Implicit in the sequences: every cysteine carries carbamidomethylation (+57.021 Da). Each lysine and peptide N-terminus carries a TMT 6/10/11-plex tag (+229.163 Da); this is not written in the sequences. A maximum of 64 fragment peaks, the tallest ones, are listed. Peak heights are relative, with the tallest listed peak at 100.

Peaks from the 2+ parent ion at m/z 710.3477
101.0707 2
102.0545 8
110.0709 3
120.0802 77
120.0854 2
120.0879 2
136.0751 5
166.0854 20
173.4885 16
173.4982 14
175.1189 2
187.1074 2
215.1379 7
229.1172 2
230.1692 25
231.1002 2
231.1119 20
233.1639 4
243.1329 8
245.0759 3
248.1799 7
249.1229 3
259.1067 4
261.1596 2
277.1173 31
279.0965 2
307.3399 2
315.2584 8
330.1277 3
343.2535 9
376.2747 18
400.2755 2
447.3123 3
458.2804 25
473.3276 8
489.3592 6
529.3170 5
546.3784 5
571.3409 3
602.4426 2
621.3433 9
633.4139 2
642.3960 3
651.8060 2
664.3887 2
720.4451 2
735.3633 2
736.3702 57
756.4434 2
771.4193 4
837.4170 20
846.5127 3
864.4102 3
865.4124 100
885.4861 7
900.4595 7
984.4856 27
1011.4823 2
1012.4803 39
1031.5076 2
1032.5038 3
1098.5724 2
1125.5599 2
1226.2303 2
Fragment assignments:
E immonium 102.0545
F immonium 120.0802
Y immonium 136.0751
y1 166.0854
LE-CO internal 215.1379
whole tag 230.1692
FL-CO internal 233.1639
LE internal 243.1329
DE internal 245.0759
FL internal 261.1596
y2-H2O 277.1173
DY internal 279.0965
a1 315.2584
b1 343.2535
b2 458.2804
b3 621.3433
b4 736.3702
a5 837.4170
b5 865.4124
a6 984.4856
b6 1012.4803
b7 1125.5599
Candidates:
- IDYDEFLEF (confidence 0.99)
Mods: only the fixed ones
Formula: C65[13C]4H95N10[15N]O21
Share of listed intensity explained: 72%
Bond coverage: 8 of 8
From protein: Troponin C, slow skeletal and cardiac muscles (TNNC1, P63317)
Protein positions: 148-156
Protein's organism: Sus scrofa
Neutral mass: 1418.681 Da
Cleavage: one end was not made by the enzyme

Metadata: The analysed material came from Sus scrofa domesticus. The sample: strain: Large White; material: myocardial tissue. The peptides come from proteins digested with trypsin. The peptide ions were fragmented by HCD; the mass spectrometer was Orbitrap Fusion.